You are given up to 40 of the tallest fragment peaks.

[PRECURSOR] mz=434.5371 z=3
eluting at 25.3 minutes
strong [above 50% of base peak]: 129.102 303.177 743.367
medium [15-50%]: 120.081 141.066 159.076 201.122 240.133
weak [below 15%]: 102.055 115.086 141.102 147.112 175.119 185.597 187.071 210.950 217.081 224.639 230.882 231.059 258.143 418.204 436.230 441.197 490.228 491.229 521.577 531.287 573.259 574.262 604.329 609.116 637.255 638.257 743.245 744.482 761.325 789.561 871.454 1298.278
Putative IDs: {"ADDEKPDIDQR": "99%"}
PTMs: none
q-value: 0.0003
Protein: PTS transporter subunit EIIA (GXM18_13175, A0ABX6JC24)
Residues: 149-159
Protein's organism: Blautia producta
Observed mass: 1300.589 Da
Residues the ladder does not order: A1-D2, D3-E4, P6-D7
Labelled peaks:
y1: 175.119
y2: 303.177
y3: 418.204
y4: 531.287
y6: 743.367
y7: 871.454
y7^2: 436.230
b2: 187.071
a2: 159.076
int PDID: 441.197
immonium E: 102.055

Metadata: Source organism: Blautia producta ATCC 27340 = DSM 2950. Recorded for this sample: strain: DSM 2950; genome: CP039126; material: cells; time: exponential phase; medium: YCFA; extract: low-molecular-weight fraction, basic depletion (ACN/TEAB). Enzyme: trypsin. Precursors were fragmented using HCD.